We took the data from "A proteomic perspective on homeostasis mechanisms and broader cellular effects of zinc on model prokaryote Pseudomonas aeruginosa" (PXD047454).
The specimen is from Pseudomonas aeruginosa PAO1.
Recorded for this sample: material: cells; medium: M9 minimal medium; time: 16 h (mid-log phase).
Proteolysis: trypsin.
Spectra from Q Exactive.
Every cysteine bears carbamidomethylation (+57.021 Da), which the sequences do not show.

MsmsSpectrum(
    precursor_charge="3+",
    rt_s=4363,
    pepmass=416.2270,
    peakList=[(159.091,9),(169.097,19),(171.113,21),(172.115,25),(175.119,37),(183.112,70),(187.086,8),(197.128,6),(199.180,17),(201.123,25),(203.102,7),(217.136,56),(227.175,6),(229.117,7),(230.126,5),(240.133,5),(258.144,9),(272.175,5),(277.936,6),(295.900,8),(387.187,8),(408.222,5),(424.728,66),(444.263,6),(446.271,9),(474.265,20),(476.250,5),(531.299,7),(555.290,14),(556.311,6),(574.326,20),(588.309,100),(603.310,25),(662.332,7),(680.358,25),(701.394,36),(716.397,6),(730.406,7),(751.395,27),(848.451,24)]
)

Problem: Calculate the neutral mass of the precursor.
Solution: That works out to 1245.659 Da: (m/z − 1.00728) × 3.

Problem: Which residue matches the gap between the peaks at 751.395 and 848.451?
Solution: A difference of 97.056 is observed; it matches proline (P), residue mass 97.053.

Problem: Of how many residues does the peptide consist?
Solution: Residue count: 11.

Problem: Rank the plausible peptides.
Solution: EVAVPAFKEEK
P(correct): 0.99

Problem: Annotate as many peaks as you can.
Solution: a2 = 201.12; y3++ = 203.10; b2 = 229.12; y2-H2O = 258.14; y3-H2O = 387.19; y7++ = 424.73; y8++ = 474.27; internal AFKE = 476.25; y5 = 680.36; y6 = 751.40; y7 = 848.45

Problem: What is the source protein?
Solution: Protein translocase subunit SecD (secD, Q9HXI1), residues 386 to 396.

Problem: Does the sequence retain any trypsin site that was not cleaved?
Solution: The enzyme failed to cut after K8, giving a count of 1.

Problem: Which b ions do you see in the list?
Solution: b2.